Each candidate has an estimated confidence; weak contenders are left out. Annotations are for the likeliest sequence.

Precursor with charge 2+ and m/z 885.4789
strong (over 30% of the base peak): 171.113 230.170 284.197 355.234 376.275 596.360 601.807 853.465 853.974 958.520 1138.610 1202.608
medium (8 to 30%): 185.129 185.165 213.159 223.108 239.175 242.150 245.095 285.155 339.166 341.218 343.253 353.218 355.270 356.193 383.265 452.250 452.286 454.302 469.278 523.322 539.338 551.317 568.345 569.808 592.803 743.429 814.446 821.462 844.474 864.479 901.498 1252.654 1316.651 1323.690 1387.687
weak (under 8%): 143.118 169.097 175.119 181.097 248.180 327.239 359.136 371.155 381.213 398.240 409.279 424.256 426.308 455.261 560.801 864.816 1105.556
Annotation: a2 (143.118), b2 (171.113), internal AL (185.129), internal LV-CO (185.165), internal LV (213.159), intact tag (230.170), internal PM[+15.9949] (245.095), b3 (284.197), internal VAN (285.155), internal ALVA (355.234), a4 (355.270), internal NPM[+15.9949] (359.136), y1 (376.275), b4 (383.265), internal LVAN (398.240), a5 (426.308), b5 (454.302), y2 (539.338), b6-NH3 (551.317), b6 (568.345), y9-CH4SO²⁺ (569.808), y9-H2O²⁺ (592.803), y3 (596.360), y9²⁺ (601.807), y4 (743.429), y5 (844.474), y6 (901.498), y7 (958.520), y8 (1105.556), y9-CH4SO (1138.610), y9 (1202.608), y10-CH4SO (1252.654), y10 (1316.651), y11-CH4SO (1323.690), y11 (1387.687)
Candidate: VALVANPM[+15.9949]GGTFGYK[+229.1629] (confident, 99%)
PTMs: oxidation on M8 and a TMT 6/10/11-plex tag on K15 | Chemical formula: C78[13C]4H129N18[15N]O22S | Calculated mass: 1768.9385 Da | Error: +2.7 ppm | Source protein: 2Fe-2S iron-sulfur cluster binding domain-containing protein (E8L03_11880, A0ABX6NH41) | Residues: 410-424 | Observed mass: 1768.943 Da

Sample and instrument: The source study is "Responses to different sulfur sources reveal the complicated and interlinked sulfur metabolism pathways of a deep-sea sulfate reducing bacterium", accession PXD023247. The sample material stems from Oceanidesulfovibrio marinus. Experimental condition: run type: fraction series; strain: CS1; material: cells. Protein digestion was performed with trypsin. The instrument in this experiment was Q Exactive Plus; ions were fragmented by HCD.